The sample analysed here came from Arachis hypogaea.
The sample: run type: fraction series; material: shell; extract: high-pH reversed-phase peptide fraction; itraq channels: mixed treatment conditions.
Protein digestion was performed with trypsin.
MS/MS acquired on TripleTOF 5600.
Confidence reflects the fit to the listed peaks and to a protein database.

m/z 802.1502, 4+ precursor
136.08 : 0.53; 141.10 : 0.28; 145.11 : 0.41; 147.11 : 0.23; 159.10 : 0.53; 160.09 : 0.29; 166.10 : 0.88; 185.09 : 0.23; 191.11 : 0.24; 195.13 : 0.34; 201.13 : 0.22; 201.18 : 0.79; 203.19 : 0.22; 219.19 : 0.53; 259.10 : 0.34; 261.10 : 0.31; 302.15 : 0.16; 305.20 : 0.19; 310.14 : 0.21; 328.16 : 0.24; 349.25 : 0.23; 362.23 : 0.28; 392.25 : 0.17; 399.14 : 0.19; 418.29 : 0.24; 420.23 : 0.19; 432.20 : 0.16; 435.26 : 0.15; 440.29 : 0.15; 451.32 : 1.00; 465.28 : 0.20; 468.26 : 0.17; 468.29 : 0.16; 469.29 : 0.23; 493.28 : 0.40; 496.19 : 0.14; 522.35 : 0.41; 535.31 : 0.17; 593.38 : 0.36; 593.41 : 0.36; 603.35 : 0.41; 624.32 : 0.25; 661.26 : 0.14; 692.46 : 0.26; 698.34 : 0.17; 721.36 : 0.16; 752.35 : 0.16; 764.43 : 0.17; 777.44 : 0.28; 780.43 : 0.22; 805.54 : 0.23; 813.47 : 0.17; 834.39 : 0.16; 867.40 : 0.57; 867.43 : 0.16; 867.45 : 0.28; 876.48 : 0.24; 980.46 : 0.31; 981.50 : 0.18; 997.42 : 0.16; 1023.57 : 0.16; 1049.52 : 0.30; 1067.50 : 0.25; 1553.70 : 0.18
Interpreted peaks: 451.32 -> y1 +K(itraq8), 522.35 -> y2 +A, 593.38 -> y3 +A, 692.46 -> y4 +V, 805.54 -> y5 +L, 362.23 -> b1 +(itraq8)-G, 493.28 -> b2 +M, 624.32 -> b3 +M, 867.40 -> b5 +QD, 1067.50 -> b7 +LS, 1553.70 -> b11, 1049.52 -> b7-H2O, 465.28 -> a2, 136.08 -> immonium Y
Match: (itraq8)-GMMQDLSWDNAAQQYEEVLVAAK(itraq8)
P(correct): 99%
Alternative assignments: n/a
Elemental formula: C126[13C]14H221N35[15N]2O44S2
Calculated mass: 3204.6045 Da
Precursor error: -10.2 ppm
Intensity explained: 29%
Cleavages seen: 11 of 22
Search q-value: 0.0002
Measured neutral mass: 3204.572 Da
Residues whose order the peaks leave open: Q4-D5, L6-S7, W8-A11, A12-V18